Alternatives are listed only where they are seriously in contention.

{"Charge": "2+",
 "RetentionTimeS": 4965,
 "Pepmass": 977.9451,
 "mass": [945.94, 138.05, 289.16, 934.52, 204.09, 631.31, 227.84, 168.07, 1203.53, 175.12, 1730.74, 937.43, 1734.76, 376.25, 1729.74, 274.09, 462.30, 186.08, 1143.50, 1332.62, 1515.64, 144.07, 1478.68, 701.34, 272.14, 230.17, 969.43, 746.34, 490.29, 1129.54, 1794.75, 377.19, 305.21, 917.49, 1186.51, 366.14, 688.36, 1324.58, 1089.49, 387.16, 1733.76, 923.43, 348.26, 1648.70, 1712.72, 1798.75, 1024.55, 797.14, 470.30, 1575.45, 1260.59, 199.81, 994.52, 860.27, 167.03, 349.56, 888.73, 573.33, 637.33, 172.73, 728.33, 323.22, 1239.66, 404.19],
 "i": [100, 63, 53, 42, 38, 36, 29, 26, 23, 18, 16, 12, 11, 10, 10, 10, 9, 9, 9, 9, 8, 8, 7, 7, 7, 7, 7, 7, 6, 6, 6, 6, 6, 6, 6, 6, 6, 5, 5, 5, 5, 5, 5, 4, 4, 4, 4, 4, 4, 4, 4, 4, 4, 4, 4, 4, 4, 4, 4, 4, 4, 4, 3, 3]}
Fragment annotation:
- y1 +R, 175.12
- y2 +N, 289.16
- y3 +D, 404.19
- y5 +IN, 631.31
- y6 +D, 746.34
- y10, 1089.49
- y11 +N, 1203.53
- b1 +[TMTpro]-A, 376.25
- b2 +N, 490.29
- b3 +M[Oxidation], 637.33
- b10, 1324.58
- y2-NH3, 272.14
- y3-NH3, 387.16
- y6-H2O, 728.33
- y11-NH3, 1186.51
- y14-CH4SO, 1515.64
- b3-CH4SO, 573.33
- b4-CH4SO, 688.36
- a1, 348.26
- a2, 462.30
- parent-CH4SO^2, 945.94
- parent-NH3^2, 969.43
- whole tag, 305.21
Peptide candidates:
1. [TMTpro]-ANM[Oxidation]DNGNATDINDNR (99%)
Formula: C69[13C]7H124N24[15N]2O32S; Theoretical neutral mass: 1953.8771 Da; Precursor error: -0.8 ppm; Measured neutral mass: 1953.876 Da; Order not fixed by the main ion series: G6-T9, I11-N12

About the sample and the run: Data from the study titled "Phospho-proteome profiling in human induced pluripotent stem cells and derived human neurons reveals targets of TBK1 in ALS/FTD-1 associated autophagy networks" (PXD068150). This one is from Homo sapiens. Recorded for this sample: method: TMTpro 18-plex, Orbitrap HCD MS2. The proteins underwent trypsin digestion. Frag. method: HCD.